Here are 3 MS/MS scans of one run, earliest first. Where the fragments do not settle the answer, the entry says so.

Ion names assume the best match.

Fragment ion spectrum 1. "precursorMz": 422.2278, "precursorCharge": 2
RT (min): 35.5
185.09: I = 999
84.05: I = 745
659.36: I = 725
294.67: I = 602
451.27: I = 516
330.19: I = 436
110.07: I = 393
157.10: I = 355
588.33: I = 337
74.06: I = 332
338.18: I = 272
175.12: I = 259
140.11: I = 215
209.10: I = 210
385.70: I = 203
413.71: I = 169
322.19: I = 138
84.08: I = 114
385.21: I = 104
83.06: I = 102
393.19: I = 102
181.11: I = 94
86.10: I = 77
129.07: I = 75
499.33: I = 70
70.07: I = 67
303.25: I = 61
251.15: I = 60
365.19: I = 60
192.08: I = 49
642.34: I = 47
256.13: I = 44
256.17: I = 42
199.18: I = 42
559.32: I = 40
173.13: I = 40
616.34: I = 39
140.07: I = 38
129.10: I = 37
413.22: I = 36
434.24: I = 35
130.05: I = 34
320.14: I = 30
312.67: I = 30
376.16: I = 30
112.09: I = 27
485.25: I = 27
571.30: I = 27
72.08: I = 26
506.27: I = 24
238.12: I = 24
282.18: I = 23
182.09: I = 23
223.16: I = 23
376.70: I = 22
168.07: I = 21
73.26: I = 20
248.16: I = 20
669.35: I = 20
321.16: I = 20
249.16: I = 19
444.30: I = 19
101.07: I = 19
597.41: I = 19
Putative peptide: no peptide assigned

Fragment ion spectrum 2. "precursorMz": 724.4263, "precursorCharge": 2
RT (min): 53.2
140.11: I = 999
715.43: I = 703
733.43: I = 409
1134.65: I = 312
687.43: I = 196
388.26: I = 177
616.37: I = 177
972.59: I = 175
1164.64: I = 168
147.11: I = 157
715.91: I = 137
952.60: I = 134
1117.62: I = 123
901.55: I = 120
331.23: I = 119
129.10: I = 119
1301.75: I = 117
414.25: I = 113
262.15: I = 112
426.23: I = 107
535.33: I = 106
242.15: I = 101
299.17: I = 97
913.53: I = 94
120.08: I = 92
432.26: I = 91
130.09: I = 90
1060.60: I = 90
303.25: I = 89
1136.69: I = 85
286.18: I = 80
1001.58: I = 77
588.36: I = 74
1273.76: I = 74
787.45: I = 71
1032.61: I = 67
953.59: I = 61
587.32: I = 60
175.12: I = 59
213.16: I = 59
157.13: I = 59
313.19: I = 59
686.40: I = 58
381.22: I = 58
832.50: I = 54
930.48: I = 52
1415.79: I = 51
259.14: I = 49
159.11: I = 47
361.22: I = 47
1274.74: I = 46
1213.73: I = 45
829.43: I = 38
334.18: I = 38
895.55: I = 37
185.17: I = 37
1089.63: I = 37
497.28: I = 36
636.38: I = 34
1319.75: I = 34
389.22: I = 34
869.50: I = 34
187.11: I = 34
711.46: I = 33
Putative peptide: none found

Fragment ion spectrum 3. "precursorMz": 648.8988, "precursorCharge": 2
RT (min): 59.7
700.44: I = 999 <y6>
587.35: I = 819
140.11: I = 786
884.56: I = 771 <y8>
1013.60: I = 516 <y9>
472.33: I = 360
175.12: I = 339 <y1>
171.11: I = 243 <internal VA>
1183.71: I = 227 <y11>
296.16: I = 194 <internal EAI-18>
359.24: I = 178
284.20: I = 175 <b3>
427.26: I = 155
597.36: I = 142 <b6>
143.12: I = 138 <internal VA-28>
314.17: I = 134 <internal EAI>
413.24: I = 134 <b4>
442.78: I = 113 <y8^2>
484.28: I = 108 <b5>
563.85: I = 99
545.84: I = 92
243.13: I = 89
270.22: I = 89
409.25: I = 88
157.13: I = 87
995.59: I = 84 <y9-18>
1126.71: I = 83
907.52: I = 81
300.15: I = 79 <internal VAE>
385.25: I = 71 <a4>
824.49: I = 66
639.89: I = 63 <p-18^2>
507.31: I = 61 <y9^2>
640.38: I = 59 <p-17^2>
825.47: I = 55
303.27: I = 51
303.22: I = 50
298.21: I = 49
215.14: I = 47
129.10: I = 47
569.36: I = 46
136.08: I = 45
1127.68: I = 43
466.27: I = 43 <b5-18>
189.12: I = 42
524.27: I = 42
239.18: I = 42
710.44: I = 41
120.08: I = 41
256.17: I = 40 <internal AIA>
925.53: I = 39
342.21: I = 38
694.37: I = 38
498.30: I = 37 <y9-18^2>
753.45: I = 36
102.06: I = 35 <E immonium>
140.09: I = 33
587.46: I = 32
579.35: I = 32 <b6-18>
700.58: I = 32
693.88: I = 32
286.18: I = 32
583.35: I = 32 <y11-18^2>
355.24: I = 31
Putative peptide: IVAEAIARARAR
Assignment confidence: 85%
Intensity explained: 55% | Order not fixed by the main ion series: V2-A3, A7-A11

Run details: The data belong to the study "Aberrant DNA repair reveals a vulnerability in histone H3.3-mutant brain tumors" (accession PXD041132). The origin of the sample is Homo sapiens. Total extracts run on SDS-PAGE; histone and SNAP-H3.3 bands excised, propionylated, trypsin digested, C8 StageTip cleaned; C18 nanoLC 50-min gradient, Q Exactive HF DDA top10. Protease for the digest: trypsin. Acquired on Q Exactive HF with HCD.